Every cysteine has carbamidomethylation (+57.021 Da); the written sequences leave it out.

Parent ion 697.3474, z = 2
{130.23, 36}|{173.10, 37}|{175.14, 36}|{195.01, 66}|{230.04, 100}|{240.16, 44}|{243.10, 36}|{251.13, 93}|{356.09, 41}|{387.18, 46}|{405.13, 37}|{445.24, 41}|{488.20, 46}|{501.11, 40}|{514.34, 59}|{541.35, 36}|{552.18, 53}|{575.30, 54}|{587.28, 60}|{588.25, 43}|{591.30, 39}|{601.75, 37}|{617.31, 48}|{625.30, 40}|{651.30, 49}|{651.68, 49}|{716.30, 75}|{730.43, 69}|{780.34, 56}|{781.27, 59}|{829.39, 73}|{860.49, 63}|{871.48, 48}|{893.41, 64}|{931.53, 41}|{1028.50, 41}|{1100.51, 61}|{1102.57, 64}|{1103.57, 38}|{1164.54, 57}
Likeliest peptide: TQSALLEVM(+15.99)EEK (0.99)
Modified residues: oxidation on M9
Molecular formula: C58H100N14O23S
Calculated monoisotopic mass: 1392.6806 Da
Matched intensity: 25%
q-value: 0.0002
Protein: ATPase associated with various cellular activities, AAA_3 (Tery_1862, Q114F6)
Position in protein: 112-123
Organism: Trichodesmium erythraeum
Precursor neutral mass: 1392.680 Da
Order taken from the database: T1-Q2, S3-L5, E10-K12
Annotation: b2+ at 230.04 | y3+ at 405.13 | b5+ at 501.11 | y4+ at 552.18 | y5+ at 651.30 | y6+ at 780.34 | y7+ at 893.41 | b10-H2O+ at 1100.51 | y10+ at 1164.54

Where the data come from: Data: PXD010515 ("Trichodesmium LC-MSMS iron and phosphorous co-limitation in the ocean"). Sample species: Trichodesmium erythraeum IMS101. Conditions of this sample: strain: IMS101. The protein sample was treated with trypsin for digestion. Instrument for these spectra: Orbitrap Fusion. Fragment m/z values are accurate only to about 0.5.